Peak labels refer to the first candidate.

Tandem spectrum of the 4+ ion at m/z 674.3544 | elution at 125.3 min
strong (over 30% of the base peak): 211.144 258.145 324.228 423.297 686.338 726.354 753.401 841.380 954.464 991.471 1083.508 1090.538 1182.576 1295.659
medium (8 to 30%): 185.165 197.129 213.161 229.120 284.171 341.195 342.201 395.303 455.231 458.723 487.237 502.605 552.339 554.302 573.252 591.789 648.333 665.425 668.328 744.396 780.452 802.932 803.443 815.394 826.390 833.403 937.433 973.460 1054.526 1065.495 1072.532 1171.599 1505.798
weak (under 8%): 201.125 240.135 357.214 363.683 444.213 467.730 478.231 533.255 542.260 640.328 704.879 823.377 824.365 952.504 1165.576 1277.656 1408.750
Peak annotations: y2 +HK (284.171); y3 +G (341.195); y4 +N (455.231); y5 +V (554.302); y7 +GD (726.354); y7++ (363.683); y8 +D (841.380); y9 +L (954.464); y10 +E (1083.508); y10++ (542.260); y11 +V (1182.576); y11++ (591.789); y12 +L (1295.659); y12++ (648.333); y13 +I (1408.750); y13++ (704.879); y14 +P (1505.798); y14++ (753.401); y14+++ (502.605); y15++ +V (802.932); b2 +(ac)-SK (258.145); b4 +GE (444.213); b5 +E (573.252); b6 +L (686.338); b7 +F (833.403); b8++ +T (467.730); b9 +G (991.471); b10 +V (1090.538); y8-H2O (823.377); y8-NH3 (824.365); y9-NH3 (937.433); y10-H2O (1065.495); y10-H2O++ (533.255); y12-H2O (1277.656); y14-H2O++ (744.396); b2-H2O (240.135); b6-H2O (668.328); b7-H2O (815.394); b8-H2O++ (458.723); b9-H2O (973.460); b9-H2O++ (487.237); b10-H2O (1072.532); b11-H2O (1171.599); internal-LV-CO (185.165); internal-VP (197.129); internal-VE-CO (201.125); internal-PI (211.144); internal-LV (213.161); internal-VE (229.120); internal-PIL (324.228); internal-LVE (342.201); internal-TGVV (357.214); internal-VPIL (423.297); internal-PILVE (552.339); internal-PILVEL (665.425)
Match: (ac)-SKGEELFTGVVPILVELDGDVNGHK
How sure: probable
Mods: acetylation on the N-terminus
Calculated monoisotopic mass: 2693.3912 Da
Error: -1.0 ppm
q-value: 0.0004
Protein: Green fluorescent protein (GFP, P42212)
Residues: 2-26
Species: Aequorea victoria
Observed mass: 2693.388 Da
Residues the ladder does not order: S1-K2, G3-E4, G19-D20, H24-K25

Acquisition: Material from Streptococcus pneumoniae D39 was analysed. Conditions of this sample: strain: D39; material: cell lysate; medium: C+Y medium; time: exponential phase (OD600 0.2); extract: GFP-Trap pull-down. Peptides were produced with trypsin as the protease. Data acquired on Orbitrap Exploris 480.